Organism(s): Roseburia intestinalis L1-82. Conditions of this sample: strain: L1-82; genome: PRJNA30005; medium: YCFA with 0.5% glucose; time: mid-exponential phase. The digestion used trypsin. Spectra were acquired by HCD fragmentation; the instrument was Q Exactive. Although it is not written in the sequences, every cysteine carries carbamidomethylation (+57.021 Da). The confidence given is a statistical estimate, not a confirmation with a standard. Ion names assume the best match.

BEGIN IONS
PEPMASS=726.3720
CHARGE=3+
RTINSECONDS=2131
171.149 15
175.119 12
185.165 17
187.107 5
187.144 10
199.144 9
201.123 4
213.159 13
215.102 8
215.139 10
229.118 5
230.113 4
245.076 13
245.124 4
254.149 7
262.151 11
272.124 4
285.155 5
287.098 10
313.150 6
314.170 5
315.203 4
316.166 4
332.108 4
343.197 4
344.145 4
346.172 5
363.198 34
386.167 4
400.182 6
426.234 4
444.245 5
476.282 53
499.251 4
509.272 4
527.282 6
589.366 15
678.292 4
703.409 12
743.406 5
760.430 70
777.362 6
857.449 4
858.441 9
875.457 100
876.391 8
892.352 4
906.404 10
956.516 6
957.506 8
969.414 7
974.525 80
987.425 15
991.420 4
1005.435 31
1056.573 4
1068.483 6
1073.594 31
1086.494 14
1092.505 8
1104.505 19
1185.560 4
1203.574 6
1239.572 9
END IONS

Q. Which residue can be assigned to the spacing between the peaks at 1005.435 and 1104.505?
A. Gap 99.070: valine (V), residue mass 99.068.

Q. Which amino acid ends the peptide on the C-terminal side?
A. R, that is, arginine.

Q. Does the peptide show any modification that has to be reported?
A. The answer is no.

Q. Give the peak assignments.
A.
175.119	y1 +R
262.151	y2 +S
363.198	y3 +T
476.282	y4 +I
589.366	y5 +I
703.409	y6 +N
760.430	y7 +G
875.457	y8 +D
974.525	y9 +V
1073.594	y10 +V
215.139	b2 +LT
343.197	b4 +GA
444.245	b5 +T
876.391	b9
1005.435	b10 +E
1104.505	b11 +V
1203.574	b12 +V
245.124	y2-NH3
346.172	y3-NH3
743.406	y7-NH3
857.449	y8-H2O
956.516	y9-H2O
957.506	y9-NH3
1056.573	y10-NH3
254.149	b3-H2O
426.234	b5-H2O
527.282	b6-H2O
987.425	b10-H2O
1086.494	b11-H2O
1185.560	b12-H2O
187.144	a2
315.203	a4
171.149	VV-CO internal
187.107	VD-CO internal
199.144	VV internal
201.123	EV-CO internal
215.102	VD internal
229.118	EV internal
230.113	TGA internal
245.076	ED internal
272.124	VDG internal
285.155	GNI internal
287.098	DGN internal
314.170	VVD internal
332.108	SED internal
344.145	DEV internal
386.167	VDGN internal
400.182	DGNI internal

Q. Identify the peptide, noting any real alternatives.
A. LTGATTSEDEVVVDGNIITSR
P(correct): 0.99